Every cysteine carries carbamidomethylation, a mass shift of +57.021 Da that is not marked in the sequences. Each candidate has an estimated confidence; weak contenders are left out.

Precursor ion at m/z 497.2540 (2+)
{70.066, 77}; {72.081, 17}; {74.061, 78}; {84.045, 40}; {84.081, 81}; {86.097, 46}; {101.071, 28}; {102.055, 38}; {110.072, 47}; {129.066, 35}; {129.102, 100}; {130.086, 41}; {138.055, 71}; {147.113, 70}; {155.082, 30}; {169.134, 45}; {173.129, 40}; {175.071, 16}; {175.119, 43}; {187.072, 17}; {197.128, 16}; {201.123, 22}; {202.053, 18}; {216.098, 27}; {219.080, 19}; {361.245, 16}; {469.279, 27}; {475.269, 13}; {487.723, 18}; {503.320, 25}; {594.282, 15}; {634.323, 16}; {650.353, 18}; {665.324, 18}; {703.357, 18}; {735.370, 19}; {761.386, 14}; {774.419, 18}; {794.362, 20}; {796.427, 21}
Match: TNQM[+15.9949]AATIK
Confidence in the match: confident
Share of listed intensity explained: 44%; Bond coverage: 5 of 8; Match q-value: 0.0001; Protein match: Protein RUFY3 (Rufy3, Q9D394); Precursor neutral mass: 992.493 Da
Peak identities: 74.061 [a1] | 84.045 [imm Q-NH3] | 84.081 [imm K-NH3] | 86.097 [imm L/I] | 101.071 [imm Q] | 129.102 [y1-H2O] | 130.086 [y1-NH3] | 147.113 [y1] | 216.098 [b2] | 361.245 [y3] | 503.320 [y5] | 650.353 [y6] | 761.386 [y7-NH3]

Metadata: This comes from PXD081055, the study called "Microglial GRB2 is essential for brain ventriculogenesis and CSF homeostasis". Material from Mus musculus was analysed. Conditions of this sample: material: whole brain; genotype: wild type (Grb2 fl/fl control). The protease used was trypsin. Acquisition: HCD on Q Exactive Plus.